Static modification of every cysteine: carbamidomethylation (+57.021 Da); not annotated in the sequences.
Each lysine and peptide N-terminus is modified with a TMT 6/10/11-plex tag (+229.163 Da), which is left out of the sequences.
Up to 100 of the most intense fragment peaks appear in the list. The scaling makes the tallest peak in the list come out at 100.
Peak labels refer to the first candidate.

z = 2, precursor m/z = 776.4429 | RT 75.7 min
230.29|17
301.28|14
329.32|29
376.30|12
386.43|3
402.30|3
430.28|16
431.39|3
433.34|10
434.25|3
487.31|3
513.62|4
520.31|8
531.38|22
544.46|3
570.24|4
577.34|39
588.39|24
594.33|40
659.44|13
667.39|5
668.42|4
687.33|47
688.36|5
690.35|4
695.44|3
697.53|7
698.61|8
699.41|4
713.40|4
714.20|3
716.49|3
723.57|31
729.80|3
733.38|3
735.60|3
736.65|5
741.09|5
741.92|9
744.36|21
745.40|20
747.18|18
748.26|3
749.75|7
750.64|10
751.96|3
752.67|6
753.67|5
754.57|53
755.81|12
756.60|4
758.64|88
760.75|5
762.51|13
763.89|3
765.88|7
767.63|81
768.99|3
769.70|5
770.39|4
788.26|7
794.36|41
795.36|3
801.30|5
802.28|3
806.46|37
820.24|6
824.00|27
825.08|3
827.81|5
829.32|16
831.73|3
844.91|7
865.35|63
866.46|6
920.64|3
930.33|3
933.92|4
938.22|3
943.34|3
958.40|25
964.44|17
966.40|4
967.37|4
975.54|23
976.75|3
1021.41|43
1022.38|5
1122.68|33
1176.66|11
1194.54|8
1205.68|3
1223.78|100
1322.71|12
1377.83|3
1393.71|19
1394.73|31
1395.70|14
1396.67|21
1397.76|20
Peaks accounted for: 376.30 = y1+; 594.33 = y2+; 723.57 = y3+; 794.36 = y4+; 865.35 = y5+; 433.34 = y5++; 964.44 = y6+; 1021.41 = y7+; 1122.68 = y8+; 1223.78 = y9+; 329.32 = b1+; 430.28 = b2+; 531.38 = b3+; 588.39 = b4+; 687.33 = b5+; 758.64 = b6+; 829.32 = b7+; 958.40 = b8+; 1176.66 = b9+; 577.34 = y2-NH3+; 1205.68 = y9-H2O+; 570.24 = b4-H2O+; 301.28 = a1+; 402.30 = a2+; 659.44 = a5+; 767.63 = parent-H2O++; 431.39 = b2+ M+1; 688.36 = b5+ M+1; 795.36 = y4+ M+1; 866.46 = y5+ M+1; 1022.38 = y7+ M+1
Peptide: VTTGVAAEW(diox)K (good)
Mods: dioxidation on W9
Formula: C64[13C]8H116N14[15N]2O21
Bond coverage: 9 of 9
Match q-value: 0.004
Source protein: NADH-ubiquinone oxidoreductase 75 kDa subunit, mitochondrial (Ndufs1, Q91VD9)
Location: 502-511
Measured neutral mass: 1550.871 Da
Residues the ladder does not order: none

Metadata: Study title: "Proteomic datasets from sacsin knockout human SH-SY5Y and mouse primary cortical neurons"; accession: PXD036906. Sample species: Mus musculus. Enzymatic digestion was performed using trypsin. Dissociation method: CID. Fragment tolerance: 0.5 m/z.